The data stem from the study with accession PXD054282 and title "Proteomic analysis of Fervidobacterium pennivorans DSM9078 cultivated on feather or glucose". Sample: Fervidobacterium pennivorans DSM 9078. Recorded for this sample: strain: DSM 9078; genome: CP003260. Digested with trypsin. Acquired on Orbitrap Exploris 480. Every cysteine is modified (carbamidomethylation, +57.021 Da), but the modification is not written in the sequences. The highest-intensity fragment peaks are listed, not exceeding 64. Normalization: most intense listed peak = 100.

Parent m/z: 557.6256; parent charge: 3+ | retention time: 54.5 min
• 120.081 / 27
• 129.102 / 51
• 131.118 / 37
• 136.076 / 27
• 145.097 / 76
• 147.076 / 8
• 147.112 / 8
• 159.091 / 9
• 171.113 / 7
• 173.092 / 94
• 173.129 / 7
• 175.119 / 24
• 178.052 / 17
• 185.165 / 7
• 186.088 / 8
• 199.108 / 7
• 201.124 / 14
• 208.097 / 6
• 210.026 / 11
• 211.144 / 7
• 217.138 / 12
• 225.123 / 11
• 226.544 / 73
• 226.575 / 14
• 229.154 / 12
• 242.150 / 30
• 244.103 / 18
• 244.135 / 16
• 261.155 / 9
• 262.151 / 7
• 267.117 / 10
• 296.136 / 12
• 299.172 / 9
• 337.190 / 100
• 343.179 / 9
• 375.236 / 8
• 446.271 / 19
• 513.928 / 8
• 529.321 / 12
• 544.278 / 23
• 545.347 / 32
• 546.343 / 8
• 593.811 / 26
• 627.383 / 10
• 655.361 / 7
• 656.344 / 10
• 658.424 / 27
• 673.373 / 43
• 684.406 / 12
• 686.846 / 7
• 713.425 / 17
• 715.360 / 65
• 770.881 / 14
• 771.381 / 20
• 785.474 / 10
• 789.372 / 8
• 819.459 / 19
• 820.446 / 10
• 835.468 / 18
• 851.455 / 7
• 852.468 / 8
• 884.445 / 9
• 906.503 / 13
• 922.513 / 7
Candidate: LQGWVAEVDPTSGRR
Reliability: 0.99
Monoisotopic mass: 1669.8536 Da; Precursor error: +0.8 ppm; Cleavages seen: 7 of 14; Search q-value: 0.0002; Protein: Flagellar hook protein FlgE (Ferpe_0033, H9U9K2); Protein positions: 134-148; Taxon: Fervidobacterium pennivorans
Labelled peaks:
mz,ion
159.091,W immonium
175.119,y1
225.123,b2-NH3
242.150,b2
299.172,b3
337.190,y6^2
343.179,internal GWV
544.278,y10^2
593.811,y11^2
655.361,b6
656.344,y6-NH3
673.373,y6
686.846,y12^2
715.360,y13^2
770.881,y14-NH3^2
771.381,y14-NH3^2+i